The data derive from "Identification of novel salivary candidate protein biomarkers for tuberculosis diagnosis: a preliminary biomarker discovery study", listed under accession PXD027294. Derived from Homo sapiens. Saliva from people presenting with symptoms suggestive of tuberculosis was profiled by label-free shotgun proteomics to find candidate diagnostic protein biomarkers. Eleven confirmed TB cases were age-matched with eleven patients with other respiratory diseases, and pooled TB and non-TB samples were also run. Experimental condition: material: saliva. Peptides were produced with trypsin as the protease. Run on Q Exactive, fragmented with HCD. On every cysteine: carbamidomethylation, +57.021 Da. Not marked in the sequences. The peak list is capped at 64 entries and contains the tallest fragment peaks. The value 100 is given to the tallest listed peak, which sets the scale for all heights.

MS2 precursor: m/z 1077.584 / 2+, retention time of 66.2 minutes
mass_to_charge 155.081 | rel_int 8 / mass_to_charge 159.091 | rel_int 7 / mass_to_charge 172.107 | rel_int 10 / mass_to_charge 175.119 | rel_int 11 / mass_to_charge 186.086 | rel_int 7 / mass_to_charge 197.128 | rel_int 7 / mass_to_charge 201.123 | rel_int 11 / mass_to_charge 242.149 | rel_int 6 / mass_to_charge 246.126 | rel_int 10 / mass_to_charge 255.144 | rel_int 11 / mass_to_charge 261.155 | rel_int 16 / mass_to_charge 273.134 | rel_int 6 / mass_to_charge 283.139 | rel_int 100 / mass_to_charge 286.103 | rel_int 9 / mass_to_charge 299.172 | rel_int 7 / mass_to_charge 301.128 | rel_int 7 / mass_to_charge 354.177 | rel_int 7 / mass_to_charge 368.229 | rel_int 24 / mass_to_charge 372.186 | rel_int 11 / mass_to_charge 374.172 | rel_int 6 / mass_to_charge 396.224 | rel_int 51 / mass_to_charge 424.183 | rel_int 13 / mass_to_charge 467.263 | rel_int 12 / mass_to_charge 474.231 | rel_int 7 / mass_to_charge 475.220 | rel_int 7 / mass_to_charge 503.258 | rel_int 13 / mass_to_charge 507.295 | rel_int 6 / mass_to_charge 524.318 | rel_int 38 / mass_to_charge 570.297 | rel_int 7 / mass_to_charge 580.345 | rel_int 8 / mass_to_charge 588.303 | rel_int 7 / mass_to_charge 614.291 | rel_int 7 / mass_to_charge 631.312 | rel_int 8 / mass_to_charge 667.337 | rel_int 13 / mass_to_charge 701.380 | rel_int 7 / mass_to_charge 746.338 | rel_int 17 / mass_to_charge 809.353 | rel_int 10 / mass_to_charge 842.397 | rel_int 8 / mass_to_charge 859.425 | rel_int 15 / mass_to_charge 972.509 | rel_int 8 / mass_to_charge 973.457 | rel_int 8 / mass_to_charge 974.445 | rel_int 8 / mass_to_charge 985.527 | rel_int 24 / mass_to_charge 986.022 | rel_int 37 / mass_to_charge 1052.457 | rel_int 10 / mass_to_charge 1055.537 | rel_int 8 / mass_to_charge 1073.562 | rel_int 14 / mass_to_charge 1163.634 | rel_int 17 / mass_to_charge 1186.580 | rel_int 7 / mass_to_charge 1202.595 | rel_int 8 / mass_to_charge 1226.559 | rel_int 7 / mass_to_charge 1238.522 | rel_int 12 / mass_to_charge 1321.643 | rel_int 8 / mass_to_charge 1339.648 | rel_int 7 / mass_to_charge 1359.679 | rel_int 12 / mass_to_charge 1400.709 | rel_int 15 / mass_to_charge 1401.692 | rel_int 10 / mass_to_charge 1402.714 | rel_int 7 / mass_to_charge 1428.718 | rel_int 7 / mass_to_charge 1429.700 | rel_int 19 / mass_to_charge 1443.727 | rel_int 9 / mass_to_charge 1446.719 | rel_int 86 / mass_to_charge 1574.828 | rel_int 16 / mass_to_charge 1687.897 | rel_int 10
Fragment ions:
* 261.16 = y3 +GGK
* 503.26 = y5 +NQ
* 631.31 = y6 +Q
* 746.34 = y7 +S[Formyl]
* 859.43 = y8 +L
* 972.51 = y9 +L
* 1073.56 = y10 +T
* 1202.60 = y11 +E
* 1446.72 = y13 +PF
* 1574.83 = y14 +K
* 1687.90 = y15 +L
* 985.53 = y18 2+ +PGQ
* 467.26 = b5
* 580.35 = b6 +L
* 372.19 = y4-NH3
* 614.29 = y6-NH3
* 842.40 = y8-NH3
* 1055.54 = y10-H2O
* 1428.72 = y13-H2O
* 1429.70 = y13-NH3
* 283.14 = int(PGQ)
* 299.17 = int(GQL)
* 374.17 = int(PFE)
* 396.22 = int(LPGQ)
* 475.22 = int(PFET)
* 524.32 = int(PGQLK)
* 588.30 = int(PFETL)
* 986.02 = y18 2+ isotope
Peptide call: ALPGQLKPFETLLS[Formyl]QNQGGK
Estimated probability: 90%
Alternatives: none close
Modified residues: formylation on S14 | Elemental formula: C96H156N26O30 | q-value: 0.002 | Species: Homo sapiens | Precursor neutral mass: 2153.153 Da